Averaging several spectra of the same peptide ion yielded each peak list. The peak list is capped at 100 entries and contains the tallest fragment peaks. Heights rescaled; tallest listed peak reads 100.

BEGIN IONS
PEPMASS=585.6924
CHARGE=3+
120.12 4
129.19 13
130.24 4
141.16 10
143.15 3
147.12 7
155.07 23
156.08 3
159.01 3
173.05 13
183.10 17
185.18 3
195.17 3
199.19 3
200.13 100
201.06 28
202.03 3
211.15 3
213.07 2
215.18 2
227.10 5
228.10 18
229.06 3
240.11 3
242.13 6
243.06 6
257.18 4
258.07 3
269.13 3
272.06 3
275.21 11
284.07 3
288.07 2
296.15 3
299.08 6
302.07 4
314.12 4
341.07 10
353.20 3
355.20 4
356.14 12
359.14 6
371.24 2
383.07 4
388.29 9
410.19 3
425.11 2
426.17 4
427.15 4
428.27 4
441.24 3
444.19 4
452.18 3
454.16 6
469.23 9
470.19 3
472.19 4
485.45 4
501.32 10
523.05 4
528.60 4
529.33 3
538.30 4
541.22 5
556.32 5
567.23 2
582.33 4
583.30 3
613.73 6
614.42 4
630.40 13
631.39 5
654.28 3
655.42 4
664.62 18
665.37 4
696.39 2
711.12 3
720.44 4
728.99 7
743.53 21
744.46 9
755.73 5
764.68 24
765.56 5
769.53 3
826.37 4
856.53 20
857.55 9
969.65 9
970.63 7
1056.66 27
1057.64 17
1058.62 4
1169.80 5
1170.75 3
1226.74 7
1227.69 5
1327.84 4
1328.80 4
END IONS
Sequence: NIAETGLSLLLEILKK
Conf.: secure
Modified residues: none | Theoretical neutral mass: 1754.0553 Da | Explained intensity: 53% | Bonds covered: 14 of 15 | Order not fixed by the main ion series: N1-I2
Identified fragments: 200.13 a2+, 1056.66 y9+, 764.68 y14++, 743.53 y6+, 856.53 y7+, 664.62 y12++, 228.10 b2+, 1057.64 y9+ iso1, 630.40 y5+, 275.21 y2+, 501.32 y4+, 969.65 y8+, 857.55 y7+ iso1, 744.46 y6+ iso1, 388.29 y3+, 728.99 y13++, 1226.74 y11+, 970.63 y8+ iso1, 147.12 y1+, 299.08 b3+, 1227.69 y11+ iso1, 631.39 y5+ iso1, 1169.80 y10+, 1327.84 y12+, 428.27 b4+, 1328.80 y12+ iso1, 257.18 y2-H2O+, 485.45 y8++, 1170.75 y10+ iso1, 410.19 b4-H2O+, 371.24 y3-NH3+

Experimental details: Source organism: Zea mays. Which fragmentation method? HCD. Fragment m/z values are accurate only to about 0.5.